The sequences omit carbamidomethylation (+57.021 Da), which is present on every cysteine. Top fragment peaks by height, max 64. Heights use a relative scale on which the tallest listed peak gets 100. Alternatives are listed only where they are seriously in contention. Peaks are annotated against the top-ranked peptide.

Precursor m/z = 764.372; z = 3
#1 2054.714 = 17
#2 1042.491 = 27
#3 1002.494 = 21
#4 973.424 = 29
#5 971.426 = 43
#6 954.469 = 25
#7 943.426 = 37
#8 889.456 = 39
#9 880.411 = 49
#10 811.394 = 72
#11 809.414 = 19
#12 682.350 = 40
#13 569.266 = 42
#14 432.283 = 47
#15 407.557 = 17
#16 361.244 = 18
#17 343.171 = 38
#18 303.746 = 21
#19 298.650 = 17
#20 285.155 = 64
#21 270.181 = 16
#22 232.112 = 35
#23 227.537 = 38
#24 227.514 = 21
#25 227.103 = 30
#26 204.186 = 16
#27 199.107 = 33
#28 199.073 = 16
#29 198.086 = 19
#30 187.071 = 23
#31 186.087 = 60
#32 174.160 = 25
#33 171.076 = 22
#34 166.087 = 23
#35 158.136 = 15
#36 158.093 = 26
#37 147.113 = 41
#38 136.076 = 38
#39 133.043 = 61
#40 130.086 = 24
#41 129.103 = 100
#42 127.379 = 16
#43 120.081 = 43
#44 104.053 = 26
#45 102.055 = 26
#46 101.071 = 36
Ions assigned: 147.113 is y1+ +K | 361.244 is y3+ +LT | 432.283 is y4+ +A | 187.071 is b2+ +DA | 343.171 is b3+ +R | 569.266 is b5+ +PE | 682.350 is b6+ +L | 811.394 is b7+ +E | 971.426 is b8+ +C | 129.103 is y1-H2O+ | 130.086 is y1-NH3+ | 943.426 is a8+ | 270.181 is int. VVA | 101.071 is imm. Q | 102.055 is imm. E | 133.043 is imm. C(cam)
First choice: DARPELECVQSTDCVVALTK
Probability: 90%
PTMs: only the fixed ones; Molecular formula: C94H159N27O35S2; Theoretical neutral mass: 2290.0933 Da; Matched intensity: 44%; Measured neutral mass: 2290.094 Da

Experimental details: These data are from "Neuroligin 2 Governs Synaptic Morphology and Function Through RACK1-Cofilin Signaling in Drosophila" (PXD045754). The sample material stems from Drosophila melanogaster. The sample: extract: affinity pull-down. enzyme=trypsin. MS instrument: Q Exactive | fragmentation: HCD.